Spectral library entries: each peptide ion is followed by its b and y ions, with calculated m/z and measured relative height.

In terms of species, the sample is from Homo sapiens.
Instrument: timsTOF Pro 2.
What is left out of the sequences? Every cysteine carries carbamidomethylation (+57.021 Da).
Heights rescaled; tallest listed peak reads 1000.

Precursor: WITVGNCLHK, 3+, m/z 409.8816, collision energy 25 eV
284.172 / 879 (y2)
336.168 / 172 (y5++)
364.679 / 241 (y6++)
414.213 / 1000 (y7++)
557.286 / 431 (y4)
671.329 / 707 (y5)
671.351 / 638 (b6)
728.351 / 379 (y6)
827.419 / 190 (y7)

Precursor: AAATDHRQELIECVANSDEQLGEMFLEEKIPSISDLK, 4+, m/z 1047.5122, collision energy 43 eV
260.197 / 735 (y2)
490.731 / 824 (b9++)
547.273 / 676 (b10++)
603.815 / 618 (b11++)
668.336 / 1000 (b12++)
748.352 / 191 (b13++)
759.425 / 485 (y7)
797.886 / 309 (b14++)
851.412 / 515 (b8)
890.426 / 559 (b16++)
918.477 / 147 (y16++)
1039.048 / 941 (y18++)
1120.006 / 515 (b20++)
1129.646 / 162 (y10)
1204.599 / 691 (y21++)
1206.623 / 382 (b11)
1269.580 / 706 (b23++)
1297.139 / 618 (y23++)
1335.100 / 353 (b24++)
1346.673 / 603 (y24++)
1426.688 / 147 (y25++)
1465.176 / 662 (b26++)
1518.841 / 382 (y13)
1529.698 / 309 (b27++)

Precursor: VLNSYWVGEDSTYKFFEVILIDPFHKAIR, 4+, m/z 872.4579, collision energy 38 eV
288.203 / 1000 (y2)
327.203 / 292 (b3)
359.240 / 531 (y3)
434.761 / 844 (y7++)
487.335 / 417 (y4)
492.275 / 115 (y8++)
548.817 / 135 (y9++)
577.298 / 229 (b5)
605.359 / 125 (y10++)
763.377 / 385 (b6)
849.490 / 625 (y14++)
868.515 / 385 (y7)
1096.626 / 396 (y9)
1162.644 / 438 (y19++)
1209.710 / 260 (y10)
1220.157 / 625 (y20++)
1313.189 / 427 (y22++)
1322.794 / 104 (y11)
1362.723 / 312 (y23++)

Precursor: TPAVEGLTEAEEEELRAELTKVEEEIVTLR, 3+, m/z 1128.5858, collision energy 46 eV
270.145 / 468 (b3)
389.251 / 624 (y3)
498.256 / 299 (b5)
555.277 / 610 (b6)
668.361 / 571 (b7)
859.488 / 364 (y7)
898.452 / 571 (b9)
950.049 / 130 (y16++)
1087.599 / 1000 (y9)
1143.613 / 624 (y19++)
1208.134 / 260 (y20++)
1243.653 / 428 (y21++)
1358.698 / 299 (y23++)
1443.751 / 299 (y25++)
1508.272 / 143 (y26++)
1558.869 / 156 (y13)
1593.325 / 299 (y28++)

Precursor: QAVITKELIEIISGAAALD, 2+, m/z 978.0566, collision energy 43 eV
299.171 / 1000 (b3)
389.203 / 508 (y4)
412.255 / 677 (b4)
460.240 / 738 (y5)
513.303 / 754 (b5)
604.294 / 446 (y7)
717.378 / 169 (y8)
770.441 / 338 (b7)
883.525 / 984 (b8)
959.504 / 323 (y10)
996.609 / 754 (b9)
1125.651 / 169 (b10)
1185.672 / 169 (y12)
1238.735 / 738 (b11)
1351.820 / 415 (b12)
1438.852 / 154 (b13)
1442.810 / 338 (y14)

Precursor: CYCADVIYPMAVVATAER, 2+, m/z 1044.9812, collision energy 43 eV
324.101 / 491 (b2)
476.246 / 91 (y4)
484.132 / 255 (b3)
547.283 / 264 (y5)
555.169 / 509 (b4)
646.352 / 391 (y6)
670.196 / 618 (b5)
745.420 / 264 (y7)
769.264 / 545 (b6)
882.348 / 245 (b7)
947.498 / 418 (y9)
1044.551 / 1000 (y10)
1045.412 / 418 (b8)
1207.614 / 636 (y11)
1320.698 / 473 (y12)
1419.766 / 91 (y13)
1534.793 / 100 (y14)
1605.831 / 227 (y15)

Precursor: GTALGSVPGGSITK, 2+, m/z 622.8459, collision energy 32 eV
230.114 / 709 (b3)
562.320 / 364 (y6)
659.372 / 727 (y7)
845.473 / 1000 (y9)
902.494 / 945 (y10)

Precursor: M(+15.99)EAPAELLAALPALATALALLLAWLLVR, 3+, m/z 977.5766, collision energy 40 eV
274.187 / 696 (y2)
348.122 / 924 (b3)
387.271 / 671 (y3)
445.175 / 367 (b4)
500.355 / 759 (y4)
516.212 / 709 (b5)
645.255 / 430 (b6)
686.435 / 1000 (y5)
757.472 / 937 (y6)
758.339 / 937 (b7)
870.556 / 481 (y7)
871.423 / 582 (b8)
942.460 / 278 (b9)
983.640 / 316 (y8)
1013.497 / 139 (b10)
1087.195 / 570 (y21++)
1096.724 / 595 (y9)
1126.581 / 987 (b11)
1167.761 / 835 (y10)
1280.845 / 266 (y11)
1452.930 / 266 (y13)
1523.967 / 127 (y14)

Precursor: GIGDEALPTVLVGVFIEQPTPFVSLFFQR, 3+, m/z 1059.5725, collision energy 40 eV
472.204 / 791 (b5)
543.241 / 903 (b6)
570.814 / 887 (y9++)
597.314 / 355 (y4)
656.325 / 194 (b7)
669.864 / 532 (y11++)
953.494 / 1000 (b10)
1066.578 / 177 (b11)
1112.612 / 177 (y19++)
1140.620 / 629 (y9)
1165.646 / 323 (b12)
1222.668 / 161 (b13)
1338.720 / 436 (y11)

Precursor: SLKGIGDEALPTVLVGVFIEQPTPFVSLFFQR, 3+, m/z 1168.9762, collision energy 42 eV
597.314 / 175 (y4)
669.864 / 288 (y11++)
671.372 / 688 (b7)
710.398 / 438 (y5)
797.430 / 125 (y6)
798.414 / 312 (y13++)
825.477 / 488 (b17++)
871.452 / 125 (b9)
896.499 / 425 (y7)
955.554 / 525 (b19++)
1006.536 / 325 (y17++)
1020.075 / 1000 (b20++)
1084.104 / 413 (b21++)
1140.620 / 125 (y9)
1183.154 / 312 (b23++)
1281.705 / 150 (b13)
1338.720 / 137 (y11)
1466.779 / 450 (y12)